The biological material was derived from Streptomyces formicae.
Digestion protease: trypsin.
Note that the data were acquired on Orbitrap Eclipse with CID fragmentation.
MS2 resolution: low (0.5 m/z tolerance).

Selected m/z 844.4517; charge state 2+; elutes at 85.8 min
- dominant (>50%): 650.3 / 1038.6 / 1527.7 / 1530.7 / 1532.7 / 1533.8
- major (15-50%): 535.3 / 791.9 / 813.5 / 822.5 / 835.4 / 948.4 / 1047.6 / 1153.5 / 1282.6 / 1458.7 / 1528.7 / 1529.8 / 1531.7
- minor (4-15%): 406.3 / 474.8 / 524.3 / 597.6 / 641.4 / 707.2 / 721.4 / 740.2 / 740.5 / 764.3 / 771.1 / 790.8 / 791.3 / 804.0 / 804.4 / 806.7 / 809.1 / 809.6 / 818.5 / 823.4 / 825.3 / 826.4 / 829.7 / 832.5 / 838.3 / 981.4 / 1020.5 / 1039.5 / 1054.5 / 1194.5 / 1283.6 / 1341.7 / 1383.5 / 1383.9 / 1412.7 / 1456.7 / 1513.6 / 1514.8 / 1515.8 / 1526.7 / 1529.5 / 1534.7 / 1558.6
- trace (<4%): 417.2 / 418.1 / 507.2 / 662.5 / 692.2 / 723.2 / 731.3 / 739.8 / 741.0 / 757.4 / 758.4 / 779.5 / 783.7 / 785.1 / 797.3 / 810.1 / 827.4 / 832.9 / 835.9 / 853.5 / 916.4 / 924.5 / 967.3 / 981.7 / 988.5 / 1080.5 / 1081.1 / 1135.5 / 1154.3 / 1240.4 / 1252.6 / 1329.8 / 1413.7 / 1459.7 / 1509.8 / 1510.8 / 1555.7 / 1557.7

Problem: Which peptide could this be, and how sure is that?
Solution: [TMTpro]-TEDGGALVFFATR
Confidence: high

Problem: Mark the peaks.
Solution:
641.4: y5
740.5: y6
853.5: y7
924.5: y8
1038.6: y10
1153.5: y11
1282.6: y12
406.3: b1
535.3: b2
650.3: b3
764.3: b5
948.4: b7
1047.6: b8
1194.5: b9
1341.7: b10
1412.7: b11
1513.6: b12
1020.5: y10-H2O
1135.5: y11-H2O
1039.5: y10 isotope
1283.6: y12 isotope
1413.7: b11 isotope
1514.8: b12 isotope